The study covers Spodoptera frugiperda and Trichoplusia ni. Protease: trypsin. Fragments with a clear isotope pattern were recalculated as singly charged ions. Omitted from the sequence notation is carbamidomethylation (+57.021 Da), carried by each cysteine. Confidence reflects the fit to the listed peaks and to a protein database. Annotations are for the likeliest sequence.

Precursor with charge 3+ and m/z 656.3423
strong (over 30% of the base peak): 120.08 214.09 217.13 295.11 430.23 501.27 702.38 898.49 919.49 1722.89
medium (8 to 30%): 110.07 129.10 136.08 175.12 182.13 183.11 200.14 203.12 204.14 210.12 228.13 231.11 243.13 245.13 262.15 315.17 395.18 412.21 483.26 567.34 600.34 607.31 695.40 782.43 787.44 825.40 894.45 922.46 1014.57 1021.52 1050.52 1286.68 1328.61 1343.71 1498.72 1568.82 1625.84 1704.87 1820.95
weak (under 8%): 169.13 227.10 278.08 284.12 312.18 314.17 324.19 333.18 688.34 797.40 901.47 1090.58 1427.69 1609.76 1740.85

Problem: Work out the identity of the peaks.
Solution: y1 175.12; y2 262.15; y6 702.38; y8 898.49; y12 1286.68; y13 1343.71; y15 1568.82; y16 1625.84; y17 1722.89; b2 245.13; y17-H2O 1704.87; y18-H2O^2 901.47; a2 217.13; immonium H 110.07; immonium F 120.08

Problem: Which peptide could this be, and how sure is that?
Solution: FPPGPQGPGPHPVPTIESR
Posterior probability: 0.99